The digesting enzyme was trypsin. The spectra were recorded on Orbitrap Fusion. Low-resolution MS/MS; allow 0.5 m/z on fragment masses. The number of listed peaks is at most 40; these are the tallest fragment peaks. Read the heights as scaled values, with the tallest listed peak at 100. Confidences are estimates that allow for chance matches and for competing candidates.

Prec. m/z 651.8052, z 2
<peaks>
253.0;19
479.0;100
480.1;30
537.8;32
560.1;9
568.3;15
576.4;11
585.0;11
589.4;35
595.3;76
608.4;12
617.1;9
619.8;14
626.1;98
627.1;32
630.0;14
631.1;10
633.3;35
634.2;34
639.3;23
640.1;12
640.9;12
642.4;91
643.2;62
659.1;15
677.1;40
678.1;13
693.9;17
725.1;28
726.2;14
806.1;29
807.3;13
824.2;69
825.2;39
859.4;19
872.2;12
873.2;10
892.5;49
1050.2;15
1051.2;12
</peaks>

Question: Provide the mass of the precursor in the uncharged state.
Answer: From (m/z − 1.00728) × 2 we get 1301.596 Da.

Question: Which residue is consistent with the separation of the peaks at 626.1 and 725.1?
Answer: The observed gap, 99.0, agrees with the residue mass of valine (V), 99.1.

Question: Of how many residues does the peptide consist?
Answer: 11 residues.

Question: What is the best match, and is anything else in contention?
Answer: LDTTM(ox)VFPEPH (prob. 0.99)

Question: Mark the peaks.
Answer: {"253.0": "y2", "479.0": "y4", "626.1": "y5", "725.1": "y6", "872.2": "y7", "537.8": "y9^2", "595.3": "y10^2", "677.1": "b6", "824.2": "b7", "1050.2": "b9", "560.1": "b5-H2O", "659.1": "b6-H2O", "806.1": "b7-H2O", "642.4": "precursor-H2O^2", "480.1": "y4 M+1", "627.1": "y5 M+1", "678.1": "b6 M+1", "726.2": "y6 M+1", "807.3": "b7-H2O M+1", "825.2": "b7 M+1", "1051.2": "b9 M+1"}

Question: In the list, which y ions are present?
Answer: y2, y4, y5, y6, y7, y9 and y10.

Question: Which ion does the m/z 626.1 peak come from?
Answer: m/z 626.1 represents y5, namely the last 5 residues (FPEPH), charge 1+.

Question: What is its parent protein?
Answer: monodehydroascorbate reductase (NADH) (KP509_35G042000, A0A8T2QGE2), residues 241 to 251.